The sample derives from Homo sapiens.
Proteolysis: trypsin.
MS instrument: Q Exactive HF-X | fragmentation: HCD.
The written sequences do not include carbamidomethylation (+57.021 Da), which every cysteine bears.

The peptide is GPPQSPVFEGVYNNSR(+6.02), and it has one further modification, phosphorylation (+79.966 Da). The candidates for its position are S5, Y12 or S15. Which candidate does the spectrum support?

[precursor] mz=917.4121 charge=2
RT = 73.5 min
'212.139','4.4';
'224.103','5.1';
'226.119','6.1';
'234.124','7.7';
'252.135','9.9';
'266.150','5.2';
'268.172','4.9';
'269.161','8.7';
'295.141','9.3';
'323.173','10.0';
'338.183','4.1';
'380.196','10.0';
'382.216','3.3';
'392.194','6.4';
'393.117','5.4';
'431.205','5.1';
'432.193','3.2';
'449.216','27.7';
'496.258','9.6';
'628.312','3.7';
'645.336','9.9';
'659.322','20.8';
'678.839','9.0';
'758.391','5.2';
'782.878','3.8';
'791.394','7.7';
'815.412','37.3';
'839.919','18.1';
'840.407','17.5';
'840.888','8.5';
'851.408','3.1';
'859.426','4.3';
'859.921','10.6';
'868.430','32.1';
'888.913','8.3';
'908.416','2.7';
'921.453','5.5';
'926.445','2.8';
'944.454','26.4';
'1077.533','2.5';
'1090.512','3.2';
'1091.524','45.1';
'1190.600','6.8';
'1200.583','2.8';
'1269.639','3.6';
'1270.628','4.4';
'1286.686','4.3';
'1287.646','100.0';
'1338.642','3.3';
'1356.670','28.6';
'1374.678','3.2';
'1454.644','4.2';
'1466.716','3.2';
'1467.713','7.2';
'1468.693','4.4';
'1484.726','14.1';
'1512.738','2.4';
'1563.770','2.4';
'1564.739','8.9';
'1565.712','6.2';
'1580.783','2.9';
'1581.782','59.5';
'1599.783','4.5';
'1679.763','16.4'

y7 at 815.412, y9 at 1091.524 and y11 at 1287.646 will fit S5 but will not fit Y12. For y7 at 815.412, y9 at 1091.524 and y11 at 1287.646, S5 gives a match and placement on S15 gives none. Result: site S5, GPPQS(+79.97)PVFEGVYNNSR(+6.02).

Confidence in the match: high, 90%
Fragment annotation: 268.172 [y2 +SR(+6.02)]; 382.216 [y3 +N]; 496.258 [y4 +N]; 659.322 [y5 +Y]; 758.391 [y6 +V]; 815.412 [y7 +G]; 944.454 [y8 +E]; 1091.524 [y9 +F]; 1190.600 [y10 +V]; 1287.646 [y11 +P]; 1454.644 [y12 +S(+79.97)]; 1679.763 [y14 +PQ]; 888.913 [y15²⁺ +P]; 252.135 [b3 +GPP]; 380.196 [b4 +Q]; 926.445 [y8-H2O]; 1269.639 [y11-H2O]; 1270.628 [y11-NH3]; 1356.670 [y12-H3PO4]; 678.839 [y12-H3PO4²⁺]; 1484.726 [y13-H3PO4]; 1581.782 [y14-H3PO4]; 791.394 [y14-H3PO4²⁺]; 839.919 [y15-H3PO4²⁺]; 234.124 [b3-H2O]; 449.216 [b5-H3PO4]; 645.336 [b7-H3PO4]; 921.453 [b9-H3PO4]; 1077.533 [b11-H3PO4]; 1468.693 [b14-H3PO4]; 868.430 [p-H3PO4²⁺]; 908.416 [p-H2O²⁺]; 226.119 [int PQ]; 323.173 [int PPQ]; 393.117 [int PQS(+79.97)]